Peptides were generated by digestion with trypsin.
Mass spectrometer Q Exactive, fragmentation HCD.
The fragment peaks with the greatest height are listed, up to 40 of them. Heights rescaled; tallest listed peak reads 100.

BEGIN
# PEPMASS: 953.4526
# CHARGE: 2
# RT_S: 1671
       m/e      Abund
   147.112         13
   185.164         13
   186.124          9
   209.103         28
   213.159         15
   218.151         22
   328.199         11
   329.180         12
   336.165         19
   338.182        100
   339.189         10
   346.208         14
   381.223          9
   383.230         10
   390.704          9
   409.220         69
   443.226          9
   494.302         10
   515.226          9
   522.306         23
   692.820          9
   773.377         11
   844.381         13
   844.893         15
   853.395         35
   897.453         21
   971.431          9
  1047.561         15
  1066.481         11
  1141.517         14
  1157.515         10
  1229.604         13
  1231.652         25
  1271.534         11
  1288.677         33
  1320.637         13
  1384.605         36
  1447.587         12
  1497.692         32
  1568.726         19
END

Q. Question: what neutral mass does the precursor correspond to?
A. 1904.891 Da, from (m/z − 1.00728) × 2.

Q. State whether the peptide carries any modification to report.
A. Yes, it bears oxidation on M12.

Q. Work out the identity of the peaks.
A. 147.112 is y1, 209.103 is internal HA, 218.151 is y2, 328.199 is y3-H2O, 329.180 is y3-NH3, 338.182 is b3, 346.208 is y3, 381.223 is a4, 409.220 is b4, 522.306 is b5, 844.381 is y15-H2O++, 844.893 is b15++, 853.395 is y15++, 897.453 is y8, 1066.481 is b10, 1141.517 is y10, 1384.605 is y12, 1497.692 is y13, 1568.726 is y14

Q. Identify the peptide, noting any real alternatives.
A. TVHAINEEDGYM[+15.9949]ALQAK
Estimated confidence: 0.99
Close rivals: none close

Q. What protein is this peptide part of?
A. Pyridine nucleotide-disulfide oxidoreductase (HMP0721_2297, E6MJW2, Pseudoramibacter alactolyticus), residues 95 to 111.

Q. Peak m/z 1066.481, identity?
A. m/z: 1066.481 | Ion: b10 | Description: the first 10 residues (TVHAINEEDG), charge 1+

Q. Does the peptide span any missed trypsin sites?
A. Missed cleavages: none.

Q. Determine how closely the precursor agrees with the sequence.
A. Theoretical m/z 953.4542; mass error -1.7 ppm.